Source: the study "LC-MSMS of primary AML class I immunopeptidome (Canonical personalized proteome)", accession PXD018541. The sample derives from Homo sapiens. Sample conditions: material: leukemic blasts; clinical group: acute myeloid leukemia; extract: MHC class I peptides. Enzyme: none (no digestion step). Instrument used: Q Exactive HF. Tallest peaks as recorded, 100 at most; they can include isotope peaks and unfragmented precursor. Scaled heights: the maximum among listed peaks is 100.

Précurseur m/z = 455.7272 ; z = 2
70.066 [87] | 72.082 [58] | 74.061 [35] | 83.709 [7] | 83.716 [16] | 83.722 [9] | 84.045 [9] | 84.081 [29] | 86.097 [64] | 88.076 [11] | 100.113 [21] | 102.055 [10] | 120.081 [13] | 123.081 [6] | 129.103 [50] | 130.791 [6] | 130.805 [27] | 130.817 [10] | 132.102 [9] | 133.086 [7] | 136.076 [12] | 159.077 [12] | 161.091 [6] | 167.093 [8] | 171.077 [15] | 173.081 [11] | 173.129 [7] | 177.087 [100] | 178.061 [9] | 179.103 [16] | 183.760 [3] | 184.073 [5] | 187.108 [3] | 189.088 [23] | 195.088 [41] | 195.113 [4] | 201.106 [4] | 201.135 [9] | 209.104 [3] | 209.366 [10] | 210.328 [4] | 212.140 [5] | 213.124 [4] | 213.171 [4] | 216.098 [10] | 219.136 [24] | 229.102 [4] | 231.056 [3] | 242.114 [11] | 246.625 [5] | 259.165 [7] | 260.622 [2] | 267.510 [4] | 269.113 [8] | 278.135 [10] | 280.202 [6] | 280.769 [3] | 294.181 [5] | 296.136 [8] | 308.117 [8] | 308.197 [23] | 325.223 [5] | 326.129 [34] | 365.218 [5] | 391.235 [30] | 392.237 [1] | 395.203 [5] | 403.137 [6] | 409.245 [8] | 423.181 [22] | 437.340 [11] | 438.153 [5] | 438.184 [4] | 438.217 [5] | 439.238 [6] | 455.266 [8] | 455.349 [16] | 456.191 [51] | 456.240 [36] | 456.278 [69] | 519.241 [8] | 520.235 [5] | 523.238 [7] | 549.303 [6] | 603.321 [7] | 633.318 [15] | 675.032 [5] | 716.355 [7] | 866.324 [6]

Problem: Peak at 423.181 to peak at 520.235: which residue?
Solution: The peaks are 97.054 apart, matching proline (P) with residue mass 97.053.

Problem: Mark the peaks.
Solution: 177.09 y2 | 278.14 y3 | 195.09 b2 | 326.13 b3 | 423.18 b4 | 520.24 b5 | 260.62 b5++ | 633.32 b6 | 159.08 y2-H2O | 308.12 b3-H2O | 167.09 a2 | 308.20 int. PPL | 409.25 int. PPLT | 439.24 int. MPPL | 70.07 imm(P) | 74.06 imm(T) | 86.10 imm(L/I)

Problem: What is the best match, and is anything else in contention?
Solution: GHMPPLTSA
Certainty: 0.99

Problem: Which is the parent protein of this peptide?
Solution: Talin-1 (TLN1, Q9Y490), residues 483 to 491; it is shared, with other genes numbering 1.

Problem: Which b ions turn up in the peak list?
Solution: b2, b3, b4, b5 and b6.

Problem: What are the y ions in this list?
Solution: y2 and y3.